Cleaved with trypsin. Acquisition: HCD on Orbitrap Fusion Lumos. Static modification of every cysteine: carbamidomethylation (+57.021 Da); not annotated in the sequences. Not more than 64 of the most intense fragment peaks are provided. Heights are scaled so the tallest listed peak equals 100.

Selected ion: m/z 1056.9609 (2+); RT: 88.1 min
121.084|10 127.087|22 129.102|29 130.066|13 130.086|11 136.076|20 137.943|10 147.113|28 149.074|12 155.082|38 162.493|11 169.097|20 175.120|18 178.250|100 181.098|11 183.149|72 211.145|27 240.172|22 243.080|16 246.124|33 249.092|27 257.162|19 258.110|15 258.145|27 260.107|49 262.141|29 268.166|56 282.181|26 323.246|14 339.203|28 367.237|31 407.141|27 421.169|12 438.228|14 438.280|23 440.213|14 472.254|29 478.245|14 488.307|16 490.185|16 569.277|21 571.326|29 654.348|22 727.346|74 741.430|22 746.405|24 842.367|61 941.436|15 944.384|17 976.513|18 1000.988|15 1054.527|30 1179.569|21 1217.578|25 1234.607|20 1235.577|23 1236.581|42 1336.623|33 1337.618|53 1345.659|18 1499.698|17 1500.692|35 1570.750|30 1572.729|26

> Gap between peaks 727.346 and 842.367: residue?
With a residue mass of 115.027, aspartate (D) matches the gap of 115.021.

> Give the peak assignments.
- 147.113: y(1) +K
- 438.228: y(3) +YQ
- 569.277: y(4) +M
- 727.346: y(6) +GT
- 842.367: y(7) +D
- 941.436: y(8) +V
- 1054.527: y(9) +L
- 1217.578: y(10) +Y
- 1345.659: y(11) +Q
- 260.107: b(2) +MQ
- 407.141: b(3) +M[Oxidation]
- 129.102: y(1)-H2O
- 130.086: y(1)-NH3
- 257.162: y(2)-H2O
- 258.145: y(2)-NH3
- 243.080: b(2)-NH3
- 490.185: b(4)-H2O
- 421.169: internal EQY
- 136.076: Y immonium

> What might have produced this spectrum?
MQM[Oxidation]TMEQYLVDGTMYQK 0.95

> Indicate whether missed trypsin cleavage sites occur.
None were missed.

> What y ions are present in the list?
y1, y3, y4, y6, y7, y8, y9, y10 and y11.

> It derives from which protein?
SLH domain-containing protein (Moth_2088, Q2RGQ8), residues 267 to 283; the same sequence is also encoded elsewhere (other genes: 2).